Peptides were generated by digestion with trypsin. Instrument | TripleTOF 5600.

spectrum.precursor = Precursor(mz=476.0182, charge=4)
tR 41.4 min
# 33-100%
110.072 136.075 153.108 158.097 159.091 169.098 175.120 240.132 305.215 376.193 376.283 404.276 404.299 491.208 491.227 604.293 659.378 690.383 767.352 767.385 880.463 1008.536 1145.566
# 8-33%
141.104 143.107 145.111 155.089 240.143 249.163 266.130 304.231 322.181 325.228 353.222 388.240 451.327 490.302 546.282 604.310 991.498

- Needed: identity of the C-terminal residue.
  Arginine (R).

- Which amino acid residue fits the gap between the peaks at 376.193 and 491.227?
  Here the gap is 115.034, a match for aspartate (D) with its residue mass of 115.027.

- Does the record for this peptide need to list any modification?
  The answer is yes: an iTRAQ 8-plex tag on the N-terminus.

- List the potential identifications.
  [iTRAQ8plex]-VPAAIHQLYLDSNR - 99%

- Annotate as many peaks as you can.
  175.12 is y1, 376.19 is y3, 491.23 is y4, 604.31 is y5, 880.46 is y7, 1145.57 is y9, 404.28 is b1, 991.50 is y8-NH3, 376.28 is a1, 353.22 is PAAI internal, 110.07 is imm H, 136.08 is imm Y, 305.22 is intact tag

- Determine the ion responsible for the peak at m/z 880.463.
  The identity of the m/z 880.463 peak is y7: the last 7 residues (LYLDSNR), charge 1+.